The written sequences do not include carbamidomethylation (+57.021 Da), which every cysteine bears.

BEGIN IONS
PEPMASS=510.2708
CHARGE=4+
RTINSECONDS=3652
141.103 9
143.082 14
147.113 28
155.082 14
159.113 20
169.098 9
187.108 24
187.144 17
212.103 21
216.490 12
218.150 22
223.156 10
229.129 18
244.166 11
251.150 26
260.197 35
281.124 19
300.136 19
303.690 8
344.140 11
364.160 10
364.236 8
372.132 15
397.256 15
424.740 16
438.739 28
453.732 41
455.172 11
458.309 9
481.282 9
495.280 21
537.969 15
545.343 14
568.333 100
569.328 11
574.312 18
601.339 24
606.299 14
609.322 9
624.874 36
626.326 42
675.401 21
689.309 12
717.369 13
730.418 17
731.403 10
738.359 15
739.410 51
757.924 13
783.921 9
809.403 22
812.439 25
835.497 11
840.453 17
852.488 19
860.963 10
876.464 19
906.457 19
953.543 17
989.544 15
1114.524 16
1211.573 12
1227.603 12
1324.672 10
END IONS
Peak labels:
mz,ion
147.113,y1
159.113,a2
169.098,b2-H2O
187.108,b2
212.103,PGG internal
260.197,y2
300.136,b3-H2O
364.236,LHL internal
372.132,PGGC internal
397.256,y3
568.333,y10^2
574.312,y16^3
624.874,y11^2
675.401,y12^2
783.921,y14^2
812.439,y15^2
835.497,y7
860.963,y16^2
Candidate peptides:
- VSMPGGCTIGSRPIDLHLK (confidence 99%)
Formula: C87H148N26O26S2
Monoisotopic mass: 2037.0500 Da
Intensity explained: 36%
Bond coverage: 11 of 18
Taxon: Streptococcus mutans

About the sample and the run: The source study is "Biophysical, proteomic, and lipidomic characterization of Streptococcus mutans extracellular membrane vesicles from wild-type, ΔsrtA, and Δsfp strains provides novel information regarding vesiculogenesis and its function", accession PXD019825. This one is from Streptococcus mutans serotype C. Protease for the digest: trypsin. Instrument = Q Exactive HF.